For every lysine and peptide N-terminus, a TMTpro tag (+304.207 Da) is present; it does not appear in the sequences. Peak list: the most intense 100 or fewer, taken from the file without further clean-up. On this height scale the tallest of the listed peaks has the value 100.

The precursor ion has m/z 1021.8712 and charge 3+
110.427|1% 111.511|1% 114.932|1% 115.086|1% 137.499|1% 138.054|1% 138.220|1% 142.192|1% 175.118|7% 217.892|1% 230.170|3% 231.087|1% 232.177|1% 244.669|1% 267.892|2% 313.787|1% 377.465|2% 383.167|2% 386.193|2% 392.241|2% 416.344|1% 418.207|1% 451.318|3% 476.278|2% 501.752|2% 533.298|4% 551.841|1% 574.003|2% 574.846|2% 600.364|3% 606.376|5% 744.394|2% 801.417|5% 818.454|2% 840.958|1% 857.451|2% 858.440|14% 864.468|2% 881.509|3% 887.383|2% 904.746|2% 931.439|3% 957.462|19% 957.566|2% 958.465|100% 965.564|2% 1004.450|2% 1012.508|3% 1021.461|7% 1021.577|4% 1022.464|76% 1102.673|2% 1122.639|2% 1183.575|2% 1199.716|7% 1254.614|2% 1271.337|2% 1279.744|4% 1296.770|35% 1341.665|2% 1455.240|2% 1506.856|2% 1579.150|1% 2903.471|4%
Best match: GGGGPGGGGPGGGGASGGPSQPPGGGGPGIRK
Confidence: high, 90%
PTMs: only the fixed ones
Theoretical neutral mass: 3062.5891 Da
Precursor error: +0.9 ppm
Matched intensity: 24%
Bonds covered: 13 of 31
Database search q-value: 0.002
Protein match: Far upstream element-binding protein 2 (Khsrp, Q3U0V1)
Protein's organism: Mus musculus
Neutral mass: 3062.592 Da
Residues the ladder does not order: G1-G3, P5-G7, P10-G11, G17-Q21, G24-R31
Ion assignments: 451.318 y_1, 476.278 b_3, 533.298 b_4, 551.841 y_9^2, 600.364 y_10^2, 744.394 b_7, 801.417 b_8, 858.440 b_9, 1012.508 b_11, 1102.673 y_9, 1183.575 b_14, 1199.716 y_10, 1254.614 b_15, 1279.744 y_11-NH3, 1296.770 y_11, 1341.665 b_16

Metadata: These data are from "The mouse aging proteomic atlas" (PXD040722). Sample origin: Mus musculus. Recorded for this sample: strain: C57BL/6J; genotype: wild type; mixed in run: ages 6, 15, 24 and 30 months. Digested with trypsin. Note that the instrument was Orbitrap Fusion Lumos.